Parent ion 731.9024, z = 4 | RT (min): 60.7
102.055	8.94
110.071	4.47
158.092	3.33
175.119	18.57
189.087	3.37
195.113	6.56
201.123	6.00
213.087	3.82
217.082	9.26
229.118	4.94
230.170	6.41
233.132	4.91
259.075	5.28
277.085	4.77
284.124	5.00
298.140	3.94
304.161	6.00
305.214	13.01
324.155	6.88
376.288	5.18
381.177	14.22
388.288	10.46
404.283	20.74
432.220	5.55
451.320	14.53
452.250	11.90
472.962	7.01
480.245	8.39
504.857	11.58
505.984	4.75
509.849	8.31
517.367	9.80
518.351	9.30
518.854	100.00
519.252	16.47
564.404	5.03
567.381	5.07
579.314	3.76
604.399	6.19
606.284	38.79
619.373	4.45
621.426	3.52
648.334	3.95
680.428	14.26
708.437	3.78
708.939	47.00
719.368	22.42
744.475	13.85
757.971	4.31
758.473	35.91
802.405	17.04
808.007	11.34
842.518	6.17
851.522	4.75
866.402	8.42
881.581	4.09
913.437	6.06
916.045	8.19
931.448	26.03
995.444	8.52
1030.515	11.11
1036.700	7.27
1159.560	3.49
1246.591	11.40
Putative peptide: [TMTpro]-VLSK[TMTpro]PPEGVVSEVEM[Oxidation]LSSQER
Chance of being right: 99%
Next best: none
Modified residues: a TMTpro tag on the N-terminus, a TMTpro tag on K4 and oxidation on M15; Monoisotopic mass: 2923.5822 Da; Error: -0.6 ppm; Backbone bonds with an ion: 19 of 20; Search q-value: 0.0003; Organism: Homo sapiens; Order not shown by the fragments: P6-E7
Peak identities:
y1: 175.119
y2: 304.161
y3: 432.220
y4: 519.252
y5: 606.284
y6: 719.368
y7: 866.402
y8: 995.444
b1: 404.283
b2: 517.367
b3: 604.399
b4: 1036.700
b4++: 518.854
b5++: 567.381
b7++: 680.428
b8++: 708.939
b9++: 758.473
b10++: 808.007
b11++: 851.522
b12++: 916.045
y1-NH3: 158.092
y7-CH4SO: 802.405
y8-CH4SO: 931.448
y9-CH4SO: 1030.515
y10-CH4SO: 1159.560
y11-CH4SO: 1246.591
b4-H2O++: 509.849
b11-H2O++: 842.518
a1: 376.288
int SE-CO: 189.087
int PP: 195.113
int LS: 201.123
int SE: 217.082
int EV: 229.118
int EM[Oxidation]-H2O: 259.075
int EM[Oxidation]: 277.085
int PEG: 284.124
int PPE: 324.155
int PPEG: 381.177
int PPEGV: 480.245
int PPEGVV: 579.314
immonium E: 102.055
tag ion: 305.214

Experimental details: Species of origin: Homo sapiens. Time-resolved IMPRINTS-CETSA (thermal shift proteomics) study of PC3 prostate cancer cells treated with 1 mM gemfibrozil, to find proteins whose thermal stability changes over time after treatment. DMSO control and four treatment times (30 min, 2 h, 6 h, 12 h) in three biological replicates were TMT16-multiplexed per heating temperature and fractionated before LC-MS. Experimental condition: strain: PC3; fraction: 12. The digesting enzyme was trypsin. The peptide ions were fragmented by HCD; the mass spectrometer was Q Exactive.